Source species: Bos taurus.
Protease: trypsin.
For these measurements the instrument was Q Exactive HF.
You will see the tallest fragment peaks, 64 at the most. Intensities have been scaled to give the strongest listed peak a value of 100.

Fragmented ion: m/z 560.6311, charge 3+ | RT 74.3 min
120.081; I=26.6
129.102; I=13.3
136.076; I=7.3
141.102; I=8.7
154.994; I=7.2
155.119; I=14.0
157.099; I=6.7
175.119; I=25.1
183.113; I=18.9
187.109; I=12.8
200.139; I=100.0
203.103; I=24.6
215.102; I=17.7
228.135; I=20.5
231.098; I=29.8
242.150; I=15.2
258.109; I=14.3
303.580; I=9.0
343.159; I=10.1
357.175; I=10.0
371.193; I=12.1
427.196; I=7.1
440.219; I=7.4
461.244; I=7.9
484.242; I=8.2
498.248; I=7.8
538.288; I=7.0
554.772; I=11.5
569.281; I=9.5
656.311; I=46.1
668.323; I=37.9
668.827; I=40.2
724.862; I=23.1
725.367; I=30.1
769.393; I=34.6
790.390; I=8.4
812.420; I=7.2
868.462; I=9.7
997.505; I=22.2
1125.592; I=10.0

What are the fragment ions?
{"y1+": 175.119, "int DV-CO": 187.109, "a2+": 200.139, "int DV": 215.102, "b2+": 228.135, "int LQ": 242.150, "int QE": 258.109, "b3+": 343.159, "int QEV": 357.175, "int LQE": 371.193, "y4+": 498.248, "b5-NH3+": 538.288, "y10-NH3++": 554.772, "y5+": 569.281, "y6+": 656.311, "y7+": 769.393, "b7+": 812.420, "y8+": 868.462, "y9+": 997.505}

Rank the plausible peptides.
NIDVLQEVLSAAHDR [99%]

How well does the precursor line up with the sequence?
Computed m/z 560.6286, giving +4.5 ppm error.

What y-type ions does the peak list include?
y1, y4, y5, y6, y7, y8 and y9.